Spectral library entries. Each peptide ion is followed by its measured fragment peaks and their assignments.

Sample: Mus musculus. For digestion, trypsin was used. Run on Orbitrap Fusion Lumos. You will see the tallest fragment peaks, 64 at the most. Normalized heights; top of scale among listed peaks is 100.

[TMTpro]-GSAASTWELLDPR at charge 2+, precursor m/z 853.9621
272.173=100.0 y2
175.120=22.5 y1
348.222=15.2
159.093=9.9 W immonium
1553.647=9.6
1552.660=7.2
255.147=7.1 y2-NH3
1175.475=6.2
591.342=6.0 b4
110.071=5.9
120.081=5.8
761.415=5.3 b6-H2O
276.103=5.3
678.385=5.2 b5
136.077=4.9
520.303=4.7 b3
230.172=4.6
458.211=4.6
305.215=4.4 whole tag
779.421=4.2 b6
411.499=4.0
116.071=3.9
524.270=3.9
965.504=3.9 b7
637.689=3.7
158.092=3.5 y1-NH3
196.320=3.5
517.383=3.4
742.444=3.4
227.013=3.3
147.343=3.2
Assignment confidence: 99%